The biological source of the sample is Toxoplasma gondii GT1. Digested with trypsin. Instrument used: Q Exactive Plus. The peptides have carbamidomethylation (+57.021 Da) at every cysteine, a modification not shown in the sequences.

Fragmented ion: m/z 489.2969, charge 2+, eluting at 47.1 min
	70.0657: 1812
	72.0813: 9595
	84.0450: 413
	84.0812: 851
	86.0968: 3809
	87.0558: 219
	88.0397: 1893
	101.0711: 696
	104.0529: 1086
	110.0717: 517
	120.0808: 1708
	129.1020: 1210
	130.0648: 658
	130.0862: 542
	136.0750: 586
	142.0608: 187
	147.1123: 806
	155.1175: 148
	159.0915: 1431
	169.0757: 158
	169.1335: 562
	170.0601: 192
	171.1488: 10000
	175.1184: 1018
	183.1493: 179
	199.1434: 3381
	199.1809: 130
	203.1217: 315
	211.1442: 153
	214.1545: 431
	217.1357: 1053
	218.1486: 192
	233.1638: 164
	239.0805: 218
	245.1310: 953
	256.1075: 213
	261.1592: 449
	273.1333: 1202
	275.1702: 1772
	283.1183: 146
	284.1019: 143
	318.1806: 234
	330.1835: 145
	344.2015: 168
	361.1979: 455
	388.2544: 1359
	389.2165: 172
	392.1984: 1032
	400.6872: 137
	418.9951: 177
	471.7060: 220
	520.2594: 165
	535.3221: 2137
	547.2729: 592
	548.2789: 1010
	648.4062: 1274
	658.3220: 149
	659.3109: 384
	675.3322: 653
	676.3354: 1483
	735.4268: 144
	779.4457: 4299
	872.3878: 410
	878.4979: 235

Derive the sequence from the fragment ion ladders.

The precursor has m/z 489.2969 and charge 2+, which gives a neutral mass of 976.579 Da.

Here is the y series, read from the C-terminus and starting from water plus a proton (19.018):
y1 147.1123: +128.0945 = K
y2 218.1486: +71.0363 = A
y3 275.1702: +57.0216 = G
y4 388.2544: +113.0842 = L/I
y5 535.3221: +147.0677 = F
y6 648.4062: +113.0841 = L/I
y7 779.4457: +131.0395 = M
MH+ exceeds the last y ion by 198.14, corresponding to a mass that would fit V + V

Reading the b ions from the N-terminus, with a proton (1.007) as the start:
b2 199.1434: +198.1361 = a mass that would fit V + V
b3 330.1835: +131.0401 = M

That gives [gap 198.1361]MLFLGAK; these steps do not settle the rest. L stands for leucine or isoleucine, which have the same mass.

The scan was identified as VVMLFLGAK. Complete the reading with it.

The gap of 198.1361 is VV, calculated 198.137.
Peptide mass: 976.578 Da (calculated).

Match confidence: 99%
Interpreted peaks: 147.11 is y1 +K; 218.15 is y2 +A; 275.17 is y3 +G; 388.25 is y4 +L; 535.32 is y5 +F; 648.41 is y6 +L; 779.45 is y7 +M; 199.14 is b2 +VV; 330.18 is b3 +M; 129.10 is y1-H2O; 130.09 is y1-NH3; 171.15 is a2; 217.14 is internal ML-CO; 233.16 is internal LF-CO; 245.13 is internal ML; 261.16 is internal LF; 318.18 is internal FLG; 344.20 is internal VML; 389.22 is internal FLGA; 392.20 is internal MLF; 72.08 is Imm-V; 84.08 is Imm-K-NH3; 86.10 is Imm-L/I; 104.05 is Imm-M; 120.08 is Imm-F